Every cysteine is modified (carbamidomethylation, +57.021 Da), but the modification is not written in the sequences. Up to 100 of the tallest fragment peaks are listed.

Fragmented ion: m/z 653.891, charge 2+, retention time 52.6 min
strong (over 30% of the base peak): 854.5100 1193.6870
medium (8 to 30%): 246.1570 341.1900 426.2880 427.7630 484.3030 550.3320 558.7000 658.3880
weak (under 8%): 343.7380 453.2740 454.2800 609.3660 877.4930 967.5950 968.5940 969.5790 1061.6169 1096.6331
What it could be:
- LPELPVALLDAR (99%)
Formula: C60H103N15O17
Monoisotopic mass: 1305.7656 Da
Intensity explained: 81%
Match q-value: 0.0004
Residues whose order the peaks leave open: A7-D10, A11-R12
Fragment annotation: 246.16 is y2 +AR, 658.39 is y6, 854.51 is y8 +PV, 427.76 is y8^2, 967.60 is y9 +L, 484.30 is y9^2, 1096.63 is y10 +E, 1193.69 is y11 +P, 453.27 is b4, 550.33 is b5 +P, 1061.62 is b10, 609.37 is int(PVALLD)

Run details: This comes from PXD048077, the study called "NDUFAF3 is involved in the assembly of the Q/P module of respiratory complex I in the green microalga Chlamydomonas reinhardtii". The origin of the sample is Chlamydomonas reinhardtii. Sample conditions: material: purified mitochondria; extract: immunoprecipitation eluate. The peptides come from proteins digested with trypsin. Run on Q Exactive.